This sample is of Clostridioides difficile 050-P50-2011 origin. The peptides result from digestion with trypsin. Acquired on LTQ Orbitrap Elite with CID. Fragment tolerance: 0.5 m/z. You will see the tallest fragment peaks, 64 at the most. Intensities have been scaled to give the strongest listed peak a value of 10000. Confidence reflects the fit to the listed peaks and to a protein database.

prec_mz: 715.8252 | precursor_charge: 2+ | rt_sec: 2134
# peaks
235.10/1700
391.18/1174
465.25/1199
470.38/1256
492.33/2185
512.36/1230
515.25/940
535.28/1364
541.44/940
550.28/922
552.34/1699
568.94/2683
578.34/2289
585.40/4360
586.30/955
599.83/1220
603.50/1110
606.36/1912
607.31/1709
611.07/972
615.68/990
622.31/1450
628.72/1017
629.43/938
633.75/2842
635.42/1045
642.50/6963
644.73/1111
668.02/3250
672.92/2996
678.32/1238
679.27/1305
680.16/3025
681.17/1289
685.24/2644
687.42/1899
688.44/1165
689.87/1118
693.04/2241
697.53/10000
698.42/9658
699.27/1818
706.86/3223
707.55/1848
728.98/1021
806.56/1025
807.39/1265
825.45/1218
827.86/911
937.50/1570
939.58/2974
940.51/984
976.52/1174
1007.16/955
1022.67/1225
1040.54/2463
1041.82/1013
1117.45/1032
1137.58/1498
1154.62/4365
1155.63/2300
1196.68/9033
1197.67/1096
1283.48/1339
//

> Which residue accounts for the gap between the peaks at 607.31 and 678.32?
Observed difference: 71.01. Matching residue: alanine (A). Residue mass: 71.04.

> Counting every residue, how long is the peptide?
Its length is 12 residues.

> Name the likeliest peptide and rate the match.
LYNSQFADKESE
Estimated confidence: 0.99

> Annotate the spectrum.
1196.68  b(10)
642.50  b(11)++
1154.62  y(10)
706.86  precursor-H2O++
939.58  b(8)
1040.54  y(9)
1155.63  y(10) isotope
578.34  a(5)
492.33  y(4)
606.36  b(5)
607.31  y(5)
235.10  y(2)
1137.58  y(10)-NH3
807.39  y(7)-H2O or b(7)-NH3
678.32  y(6)
825.45  y(7)
391.18  b(3)
1197.67  b(10) isotope
806.56  b(7)-H2O
940.51  b(8) isotope

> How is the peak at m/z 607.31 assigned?
Assignment for m/z 607.31: y(5), i.e. the last 5 residues (DKESE), charge 1+.

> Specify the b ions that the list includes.
b3, b5, b8, b10 and b11.

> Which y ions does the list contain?
y2, y4, y5, y6, y7, y9 and y10.